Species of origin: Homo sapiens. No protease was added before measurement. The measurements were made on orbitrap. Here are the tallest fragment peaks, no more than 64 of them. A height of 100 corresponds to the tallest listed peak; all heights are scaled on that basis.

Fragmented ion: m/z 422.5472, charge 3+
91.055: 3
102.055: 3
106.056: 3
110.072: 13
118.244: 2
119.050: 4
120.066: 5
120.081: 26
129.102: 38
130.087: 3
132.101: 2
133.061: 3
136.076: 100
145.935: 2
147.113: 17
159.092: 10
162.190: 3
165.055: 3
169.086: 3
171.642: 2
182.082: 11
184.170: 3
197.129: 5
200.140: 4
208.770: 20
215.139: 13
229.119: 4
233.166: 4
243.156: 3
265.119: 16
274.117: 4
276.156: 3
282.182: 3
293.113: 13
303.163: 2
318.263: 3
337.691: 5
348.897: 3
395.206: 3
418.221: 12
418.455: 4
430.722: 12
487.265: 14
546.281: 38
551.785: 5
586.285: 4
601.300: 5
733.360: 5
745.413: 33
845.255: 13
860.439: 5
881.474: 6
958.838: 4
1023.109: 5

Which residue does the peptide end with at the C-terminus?
W, that is, tryptophan.

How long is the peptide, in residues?
The peptide has 10 residues.

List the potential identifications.
YELDAKQGRW (very strong, 99%)

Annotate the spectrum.
102.055 immonium E, 136.076 immonium Y, 159.092 immonium W, 200.140 internal AK, 229.119 internal LD, 265.119 a2, 293.113 b2, 337.691 y5^2+, 418.221 y3, 430.722 y7^2+, 487.265 y8^2+, 546.281 y4, 551.785 y9^2+, 745.413 y6, 860.439 y7